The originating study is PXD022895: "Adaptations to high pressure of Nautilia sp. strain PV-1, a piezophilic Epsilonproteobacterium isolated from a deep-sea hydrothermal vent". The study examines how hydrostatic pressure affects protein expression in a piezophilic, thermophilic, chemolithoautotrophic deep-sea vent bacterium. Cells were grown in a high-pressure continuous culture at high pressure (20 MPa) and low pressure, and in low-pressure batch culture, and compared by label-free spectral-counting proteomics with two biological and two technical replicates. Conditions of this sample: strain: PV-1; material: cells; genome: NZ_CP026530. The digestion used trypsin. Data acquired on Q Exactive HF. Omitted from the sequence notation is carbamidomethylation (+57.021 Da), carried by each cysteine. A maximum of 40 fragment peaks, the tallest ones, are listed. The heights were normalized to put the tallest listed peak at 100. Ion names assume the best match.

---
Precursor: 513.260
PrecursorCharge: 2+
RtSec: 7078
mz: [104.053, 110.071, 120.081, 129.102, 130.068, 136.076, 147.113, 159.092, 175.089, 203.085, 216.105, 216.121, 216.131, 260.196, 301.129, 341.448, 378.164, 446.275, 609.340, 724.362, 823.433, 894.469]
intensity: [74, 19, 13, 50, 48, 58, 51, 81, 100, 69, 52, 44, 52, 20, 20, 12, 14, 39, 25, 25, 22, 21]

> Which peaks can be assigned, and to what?
m/z 147.113: y1
m/z 260.196: y2
m/z 446.275: y3
m/z 609.340: y4
m/z 724.362: y5
m/z 823.433: y6
m/z 894.469: y7
m/z 203.085: b2
m/z 129.102: y1-H2O
m/z 175.089: a2
m/z 378.164: int. VDY
m/z 104.053: imm. M
m/z 136.076: imm. Y
m/z 159.092: imm. W

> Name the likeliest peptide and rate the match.
MAVDYWLK (99%)